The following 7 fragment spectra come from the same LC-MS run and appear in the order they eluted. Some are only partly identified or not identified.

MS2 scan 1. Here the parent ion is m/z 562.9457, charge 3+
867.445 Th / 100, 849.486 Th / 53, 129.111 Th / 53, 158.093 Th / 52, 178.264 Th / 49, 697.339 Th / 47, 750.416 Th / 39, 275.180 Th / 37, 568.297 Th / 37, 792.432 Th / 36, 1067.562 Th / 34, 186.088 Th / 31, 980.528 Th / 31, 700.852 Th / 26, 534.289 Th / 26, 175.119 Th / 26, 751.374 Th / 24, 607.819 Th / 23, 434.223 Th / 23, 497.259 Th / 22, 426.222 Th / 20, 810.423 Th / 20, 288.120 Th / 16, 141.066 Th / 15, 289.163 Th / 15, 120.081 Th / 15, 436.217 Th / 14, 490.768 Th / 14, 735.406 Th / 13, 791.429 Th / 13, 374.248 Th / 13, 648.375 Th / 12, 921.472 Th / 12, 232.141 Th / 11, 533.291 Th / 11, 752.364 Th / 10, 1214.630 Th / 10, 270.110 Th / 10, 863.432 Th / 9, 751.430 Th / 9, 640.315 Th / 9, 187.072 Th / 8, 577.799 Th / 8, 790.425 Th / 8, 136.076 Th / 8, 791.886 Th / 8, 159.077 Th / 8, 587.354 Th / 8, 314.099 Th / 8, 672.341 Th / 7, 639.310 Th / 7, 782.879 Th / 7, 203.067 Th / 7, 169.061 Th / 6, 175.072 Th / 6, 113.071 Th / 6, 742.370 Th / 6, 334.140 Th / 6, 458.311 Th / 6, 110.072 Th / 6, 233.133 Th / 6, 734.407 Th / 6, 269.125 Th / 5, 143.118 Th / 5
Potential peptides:
1. NATGEFSLGLEAAHNR (confidence 99%)
Share of listed intensity explained: 57%
Assignments: 867.445 = y8, 158.093 = a2, 697.339 = y6, 568.297 = y5, 1067.562 = y10, 186.088 = b2, 980.528 = y9, 700.852 = y13^2, 534.289 = y10^2, 175.119 = y1, 751.374 = y14^2, 607.819 = y11^2, 434.223 = y8^2, 497.259 = y4, 426.222 = y3, 810.423 = y7, 288.120 = internal TGE, 141.066 = internal TG-18, 289.163 = y2, 120.081 = F immonium, 490.768 = y9^2, 1214.630 = y11, 270.110 = b3-17, 187.072 = internal GE, 159.077 = internal TG, 672.341 = y12^2, 169.061 = b2-17, 742.370 = y14-18^2, 334.140 = internal GEF, 110.072 = H immonium, 269.125 = b3-18

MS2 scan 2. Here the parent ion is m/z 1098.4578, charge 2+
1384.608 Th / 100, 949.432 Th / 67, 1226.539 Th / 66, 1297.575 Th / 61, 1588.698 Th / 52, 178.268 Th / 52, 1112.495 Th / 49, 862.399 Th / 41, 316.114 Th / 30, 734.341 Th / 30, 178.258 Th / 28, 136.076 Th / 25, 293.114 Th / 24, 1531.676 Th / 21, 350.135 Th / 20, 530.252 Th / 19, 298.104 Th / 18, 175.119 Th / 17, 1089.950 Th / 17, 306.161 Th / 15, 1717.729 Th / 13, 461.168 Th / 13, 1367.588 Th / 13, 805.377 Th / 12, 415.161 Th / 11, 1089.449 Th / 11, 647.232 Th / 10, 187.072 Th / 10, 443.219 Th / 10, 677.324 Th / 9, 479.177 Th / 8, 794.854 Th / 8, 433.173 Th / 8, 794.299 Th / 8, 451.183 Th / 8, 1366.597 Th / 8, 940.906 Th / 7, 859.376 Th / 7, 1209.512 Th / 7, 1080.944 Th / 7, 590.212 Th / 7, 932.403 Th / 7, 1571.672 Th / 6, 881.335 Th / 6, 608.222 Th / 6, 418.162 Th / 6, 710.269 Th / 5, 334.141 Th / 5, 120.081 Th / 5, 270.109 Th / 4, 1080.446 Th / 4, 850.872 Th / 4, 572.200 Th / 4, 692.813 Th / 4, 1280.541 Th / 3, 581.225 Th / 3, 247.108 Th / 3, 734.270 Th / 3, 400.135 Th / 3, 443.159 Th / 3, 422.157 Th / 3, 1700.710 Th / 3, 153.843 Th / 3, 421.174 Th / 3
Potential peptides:
1. EGEYEGFSANYSGAGFSHMR (confidence 99%)
Share of listed intensity explained: 86%
Assignments: 1384.608 = y13, 949.432 = y9, 1226.539 = y11, 1297.575 = y12, 1588.698 = y15, 1112.495 = y10, 862.399 = y8, 316.114 = b3, 734.341 = y6, 136.076 = Y immonium, 293.114 = internal EY, 1531.676 = y14, 350.135 = internal GEY, 530.252 = y4, 298.104 = b3-18, 175.119 = y1, 1089.950 = p-17^2, 306.161 = y2, 1717.729 = y16, 461.168 = b4-18, 1367.588 = y13-17, 805.377 = y7, 1089.449 = p-18^2, 647.232 = b6-18, 187.072 = b2, 443.219 = y3, 677.324 = y5, 479.177 = b4, 794.854 = y15^2, 794.299 = b7-18, 451.183 = a4, 1366.597 = y13-18, 940.906 = y17^2, 859.376 = y16^2, 1209.512 = y11-17, 590.212 = b5-18, 932.403 = y9-17, 1571.672 = y15-17, 881.335 = b8-18, 608.222 = b5, 334.141 = internal EGF, 120.081 = F immonium, 692.813 = y13^2, 1280.541 = y12-17, 422.157 = internal EYE, 1700.710 = y16-17, 421.174 = internal EGFS

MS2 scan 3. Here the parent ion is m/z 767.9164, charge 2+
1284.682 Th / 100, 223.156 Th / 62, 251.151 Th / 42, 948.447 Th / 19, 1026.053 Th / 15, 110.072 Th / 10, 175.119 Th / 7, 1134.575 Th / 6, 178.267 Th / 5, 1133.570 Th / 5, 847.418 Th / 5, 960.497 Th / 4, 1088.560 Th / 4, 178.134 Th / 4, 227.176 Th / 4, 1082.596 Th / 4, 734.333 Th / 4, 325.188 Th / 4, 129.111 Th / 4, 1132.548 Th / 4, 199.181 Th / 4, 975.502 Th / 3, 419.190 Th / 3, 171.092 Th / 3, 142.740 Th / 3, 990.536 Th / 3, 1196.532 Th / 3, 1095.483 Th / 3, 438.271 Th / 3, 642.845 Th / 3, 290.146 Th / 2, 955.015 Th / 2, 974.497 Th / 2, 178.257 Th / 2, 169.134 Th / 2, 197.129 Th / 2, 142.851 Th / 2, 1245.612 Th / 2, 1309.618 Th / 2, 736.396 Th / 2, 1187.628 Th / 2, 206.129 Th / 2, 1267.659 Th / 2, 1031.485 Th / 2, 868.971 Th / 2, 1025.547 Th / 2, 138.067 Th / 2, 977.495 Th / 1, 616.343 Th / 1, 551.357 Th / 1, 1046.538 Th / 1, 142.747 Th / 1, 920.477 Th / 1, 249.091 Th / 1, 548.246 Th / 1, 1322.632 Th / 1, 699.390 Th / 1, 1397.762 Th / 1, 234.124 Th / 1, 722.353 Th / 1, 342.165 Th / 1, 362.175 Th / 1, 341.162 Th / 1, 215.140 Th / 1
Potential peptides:
1. HIPVQIISLDEDR (confidence 99%)
Share of listed intensity explained: 69%
Assignments: 1284.682 = y11, 223.156 = a2, 251.151 = b2, 110.072 = H immonium, 175.119 = y1, 847.418 = y7, 960.497 = y8, 1088.560 = y9, 227.176 = internal II, 734.333 = y6, 325.188 = internal PVQ, 199.181 = internal II-28, 419.190 = y3, 438.271 = internal IPVQ, 642.845 = y11^2, 290.146 = y2, 169.134 = internal PV-28, 197.129 = internal PV, 1187.628 = y10, 1267.659 = y11-17, 551.357 = internal PVQII, 699.390 = y12^2, 1397.762 = y12

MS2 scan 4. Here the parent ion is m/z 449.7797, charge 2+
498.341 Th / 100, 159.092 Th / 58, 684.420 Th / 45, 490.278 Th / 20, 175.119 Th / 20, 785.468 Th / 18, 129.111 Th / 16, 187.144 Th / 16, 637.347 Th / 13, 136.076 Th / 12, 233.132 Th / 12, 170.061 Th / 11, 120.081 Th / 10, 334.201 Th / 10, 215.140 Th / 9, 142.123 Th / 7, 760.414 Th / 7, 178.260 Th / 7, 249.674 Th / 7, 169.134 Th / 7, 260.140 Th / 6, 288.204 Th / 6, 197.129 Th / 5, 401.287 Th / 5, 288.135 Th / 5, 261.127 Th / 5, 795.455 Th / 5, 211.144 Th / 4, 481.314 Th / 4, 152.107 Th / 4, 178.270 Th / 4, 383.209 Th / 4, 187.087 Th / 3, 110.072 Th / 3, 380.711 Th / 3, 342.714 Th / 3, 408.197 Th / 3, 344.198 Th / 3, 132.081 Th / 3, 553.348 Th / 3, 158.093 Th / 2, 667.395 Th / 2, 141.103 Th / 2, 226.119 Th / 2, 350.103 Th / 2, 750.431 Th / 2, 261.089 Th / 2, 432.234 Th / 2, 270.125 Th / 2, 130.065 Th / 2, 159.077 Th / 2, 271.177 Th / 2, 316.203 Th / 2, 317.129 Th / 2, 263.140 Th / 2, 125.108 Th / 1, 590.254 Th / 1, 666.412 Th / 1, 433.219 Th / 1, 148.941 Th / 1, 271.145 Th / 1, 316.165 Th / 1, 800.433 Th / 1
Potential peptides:
1. LTWPLIR (confidence 99%)
Share of listed intensity explained: 64%
Assignments: 498.341 = y4, 159.092 = W immonium, 684.420 = y5, 175.119 = y1, 785.468 = y6, 187.144 = a2, 334.201 = y5-17^2, 215.140 = b2, 249.674 = y4^2, 260.140 = internal TW-28, 288.204 = y2, 197.129 = b2-18, 401.287 = y3, 288.135 = internal TW, 211.144 = internal PL, 481.314 = y4-17, 383.209 = b3-18, 342.714 = y5^2, 158.093 = y1-17, 667.395 = y5-17, 270.125 = internal TW-18, 271.177 = y2-17

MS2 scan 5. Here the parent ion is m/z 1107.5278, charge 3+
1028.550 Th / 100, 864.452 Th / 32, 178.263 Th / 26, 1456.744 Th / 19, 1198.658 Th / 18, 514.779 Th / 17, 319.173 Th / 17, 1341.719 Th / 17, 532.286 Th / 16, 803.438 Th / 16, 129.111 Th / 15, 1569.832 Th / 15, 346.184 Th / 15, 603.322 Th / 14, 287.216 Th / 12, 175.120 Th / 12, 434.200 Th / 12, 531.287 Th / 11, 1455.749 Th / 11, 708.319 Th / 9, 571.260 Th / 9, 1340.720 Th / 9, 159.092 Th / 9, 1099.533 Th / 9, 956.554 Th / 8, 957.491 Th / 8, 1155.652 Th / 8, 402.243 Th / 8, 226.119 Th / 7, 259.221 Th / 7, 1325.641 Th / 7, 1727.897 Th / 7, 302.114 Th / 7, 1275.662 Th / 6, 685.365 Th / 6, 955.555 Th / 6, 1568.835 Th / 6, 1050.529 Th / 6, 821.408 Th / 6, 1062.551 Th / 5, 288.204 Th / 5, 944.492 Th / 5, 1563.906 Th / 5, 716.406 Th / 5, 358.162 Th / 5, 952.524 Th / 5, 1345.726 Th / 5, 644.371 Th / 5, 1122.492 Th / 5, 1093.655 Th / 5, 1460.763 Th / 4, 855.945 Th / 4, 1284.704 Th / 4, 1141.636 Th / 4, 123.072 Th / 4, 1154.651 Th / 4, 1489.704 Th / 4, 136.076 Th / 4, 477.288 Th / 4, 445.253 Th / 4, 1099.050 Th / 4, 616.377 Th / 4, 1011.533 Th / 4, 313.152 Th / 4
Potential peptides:
1. GIETAGRPAVEDEYENEDFGLPQSLASVGGGR (confidence 90%)
Share of listed intensity explained: 40%
Assignments: 1028.550 = y11, 1198.658 = y13, 514.779 = y11^2, 532.286 = y6, 803.438 = y9, 346.184 = y4, 603.322 = y7, 175.120 = y1, 1325.641 = b13, 685.365 = b7, 716.406 = y8, 952.524 = b10, 1345.726 = y14, 1460.763 = y15, 1141.636 = y12, 136.076 = Y immonium, 445.253 = y5, 1011.533 = y11-17, 313.152 = internal PQS

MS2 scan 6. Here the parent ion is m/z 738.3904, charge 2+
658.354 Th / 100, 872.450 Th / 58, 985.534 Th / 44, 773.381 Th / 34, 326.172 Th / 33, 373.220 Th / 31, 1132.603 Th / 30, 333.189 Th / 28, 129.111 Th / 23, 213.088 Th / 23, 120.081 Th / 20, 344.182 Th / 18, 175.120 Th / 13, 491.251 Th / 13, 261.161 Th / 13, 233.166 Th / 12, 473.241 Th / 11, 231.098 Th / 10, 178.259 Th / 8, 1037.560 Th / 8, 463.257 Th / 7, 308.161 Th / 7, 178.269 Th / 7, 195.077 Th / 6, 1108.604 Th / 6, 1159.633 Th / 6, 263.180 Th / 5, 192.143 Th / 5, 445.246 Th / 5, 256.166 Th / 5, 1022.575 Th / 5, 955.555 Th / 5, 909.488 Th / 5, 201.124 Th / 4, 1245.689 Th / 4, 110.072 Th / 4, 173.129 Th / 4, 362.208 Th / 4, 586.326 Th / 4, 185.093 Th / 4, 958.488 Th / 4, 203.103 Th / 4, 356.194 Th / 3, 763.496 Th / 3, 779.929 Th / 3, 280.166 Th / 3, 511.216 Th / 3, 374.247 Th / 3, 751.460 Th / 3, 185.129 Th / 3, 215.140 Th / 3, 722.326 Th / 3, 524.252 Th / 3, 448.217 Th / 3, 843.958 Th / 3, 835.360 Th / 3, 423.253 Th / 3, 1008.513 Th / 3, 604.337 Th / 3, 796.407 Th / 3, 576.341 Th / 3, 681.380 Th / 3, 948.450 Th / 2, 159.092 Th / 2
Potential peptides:
1. ETLFIVDPIDGTR (confidence 99%)
Share of listed intensity explained: 71%
Assignments: 658.354 = y6, 872.450 = y8, 985.534 = y9, 773.381 = y7, 326.172 = b3-18, 1132.603 = y10, 333.189 = y3, 213.088 = b2-18, 120.081 = F immonium, 344.182 = b3, 175.120 = y1, 491.251 = b4, 261.161 = internal LF, 233.166 = internal LF-28, 473.241 = b4-18, 231.098 = b2, 463.257 = a4, 1245.689 = y11, 362.208 = internal TLF, 586.326 = b5-18, 203.103 = a2, 374.247 = internal LFI, 215.140 = internal TL, 448.217 = y4, 604.337 = b5, 576.341 = a5

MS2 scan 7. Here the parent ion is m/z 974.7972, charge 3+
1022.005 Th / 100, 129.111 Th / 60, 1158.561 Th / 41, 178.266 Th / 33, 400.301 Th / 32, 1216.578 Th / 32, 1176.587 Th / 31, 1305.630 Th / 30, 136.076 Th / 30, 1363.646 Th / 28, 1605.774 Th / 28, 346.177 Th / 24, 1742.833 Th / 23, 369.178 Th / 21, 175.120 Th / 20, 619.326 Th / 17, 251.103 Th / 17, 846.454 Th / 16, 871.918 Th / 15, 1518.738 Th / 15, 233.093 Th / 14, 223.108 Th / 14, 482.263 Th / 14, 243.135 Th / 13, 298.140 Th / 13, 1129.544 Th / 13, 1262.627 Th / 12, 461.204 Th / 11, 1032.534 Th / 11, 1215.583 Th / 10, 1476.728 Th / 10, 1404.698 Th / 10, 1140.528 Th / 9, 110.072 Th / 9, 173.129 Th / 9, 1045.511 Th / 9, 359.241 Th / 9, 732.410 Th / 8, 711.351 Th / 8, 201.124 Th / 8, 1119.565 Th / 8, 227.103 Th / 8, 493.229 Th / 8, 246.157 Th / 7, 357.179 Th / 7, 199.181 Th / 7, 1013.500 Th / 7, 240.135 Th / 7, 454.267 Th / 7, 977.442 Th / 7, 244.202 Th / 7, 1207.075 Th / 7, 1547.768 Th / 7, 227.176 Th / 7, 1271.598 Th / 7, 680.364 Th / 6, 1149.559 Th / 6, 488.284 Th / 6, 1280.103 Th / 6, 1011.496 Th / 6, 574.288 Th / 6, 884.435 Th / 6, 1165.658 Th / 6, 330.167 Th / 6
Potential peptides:
1. YSLENPEAYIHSNVEGSWNIMEIAR (confidence 50%)
2. YSLENPEAYLHSNVEGSWNIMEIAR (confidence 50%)
Assignments (top candidate): 1158.561 = y20^2, 1176.587 = y10, 1305.630 = y11, 136.076 = Y immonium, 1605.774 = y14, 346.177 = b3-18, 1742.833 = y15, 175.120 = y1, 619.326 = y5, 251.103 = b2, 846.454 = y7, 871.918 = y15^2, 1518.738 = y13, 233.093 = b2-18, 223.108 = a2, 243.135 = internal LE, 298.140 = internal PEA, 461.204 = internal PEAY, 1032.534 = y8, 1215.583 = y21^2, 1404.698 = y12, 110.072 = H immonium, 173.129 = internal SL-28, 1045.511 = y18^2, 359.241 = y3, 732.410 = y6, 711.351 = internal PEAYIH, 201.124 = internal SL, 1119.565 = y9, 227.103 = internal PE, 493.229 = b4, 246.157 = y2, 357.179 = internal LEN, 1207.075 = y21-17^2, 1271.598 = y22-17^2, 1149.559 = y20-18^2, 488.284 = y4, 1280.103 = y22^2, 574.288 = internal PEAYI, 330.167 = internal SLE

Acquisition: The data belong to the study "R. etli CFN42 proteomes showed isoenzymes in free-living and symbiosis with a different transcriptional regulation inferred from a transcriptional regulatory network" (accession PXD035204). Derived from Rhizobium etli CFN 42. Experimental condition: strain: CFN42; material: free-living cells; setting: free-living culture; time: 6 h growth; medium: minimal medium with ammonium chloride and succinate. The protein sample was treated with trypsin for digestion. Run on LTQ, fragmented with HCD.